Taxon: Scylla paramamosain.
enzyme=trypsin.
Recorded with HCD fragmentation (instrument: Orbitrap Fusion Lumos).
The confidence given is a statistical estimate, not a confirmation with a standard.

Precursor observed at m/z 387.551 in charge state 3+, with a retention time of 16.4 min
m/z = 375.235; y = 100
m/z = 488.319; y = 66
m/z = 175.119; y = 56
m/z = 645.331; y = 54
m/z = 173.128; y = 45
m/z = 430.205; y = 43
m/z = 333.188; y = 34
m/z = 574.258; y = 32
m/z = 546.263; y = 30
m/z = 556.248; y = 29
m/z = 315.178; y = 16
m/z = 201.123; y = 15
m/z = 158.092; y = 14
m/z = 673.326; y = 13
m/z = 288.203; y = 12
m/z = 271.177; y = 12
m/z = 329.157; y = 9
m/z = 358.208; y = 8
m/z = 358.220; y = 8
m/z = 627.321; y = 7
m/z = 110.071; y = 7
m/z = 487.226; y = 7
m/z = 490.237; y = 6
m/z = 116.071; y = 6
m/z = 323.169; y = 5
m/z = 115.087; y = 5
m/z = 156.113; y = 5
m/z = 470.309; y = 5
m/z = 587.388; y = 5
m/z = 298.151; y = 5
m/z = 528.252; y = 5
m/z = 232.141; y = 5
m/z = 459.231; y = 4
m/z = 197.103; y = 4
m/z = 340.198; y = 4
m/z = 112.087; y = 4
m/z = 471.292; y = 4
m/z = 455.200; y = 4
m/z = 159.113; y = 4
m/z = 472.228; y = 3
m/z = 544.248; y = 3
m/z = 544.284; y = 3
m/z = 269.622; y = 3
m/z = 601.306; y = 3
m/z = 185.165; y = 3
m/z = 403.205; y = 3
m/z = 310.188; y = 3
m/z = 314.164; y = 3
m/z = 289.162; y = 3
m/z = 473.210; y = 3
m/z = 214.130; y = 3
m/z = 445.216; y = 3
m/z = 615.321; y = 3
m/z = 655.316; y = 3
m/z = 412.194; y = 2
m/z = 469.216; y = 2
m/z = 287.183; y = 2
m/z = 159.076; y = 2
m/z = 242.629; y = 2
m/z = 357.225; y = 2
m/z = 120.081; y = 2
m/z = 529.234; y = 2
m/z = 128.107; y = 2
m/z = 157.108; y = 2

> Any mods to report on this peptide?
None.

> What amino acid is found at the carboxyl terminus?
Arginine, i.e. R.

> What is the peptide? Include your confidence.
1. TGRDGSVISIR	0.99

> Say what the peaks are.
112.087 R-NH3 immonium, 157.108 y1-H2O, 158.092 b3^2, 159.076 b2, 173.128 internal-IS-CO, 175.119 y1, 201.123 internal-IS, 214.130 internal-GR, 271.177 y2-NH3, 287.183 a3, 288.203 y2, 298.151 b3-NH3, 315.178 b3, 329.157 internal-GRD, 357.225 y3-H2O, 358.208 y3-NH3, 375.235 y3, 412.194 b4-H2O, 430.205 b4, 459.231 a5, 469.216 b5-H2O, 470.309 y4-H2O, 471.292 y4-NH3, 487.226 b5, 488.319 y4, 546.263 a6, 556.248 b6-H2O, 574.258 b6, 587.388 y5, 645.331 a7, 655.316 b7-H2O, 673.326 b7

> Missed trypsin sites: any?
It contains 1, located after R3.

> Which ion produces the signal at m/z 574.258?
Assignment for m/z 574.258: b6, i.e. the first 6 residues (TGRDGS), charge 1+.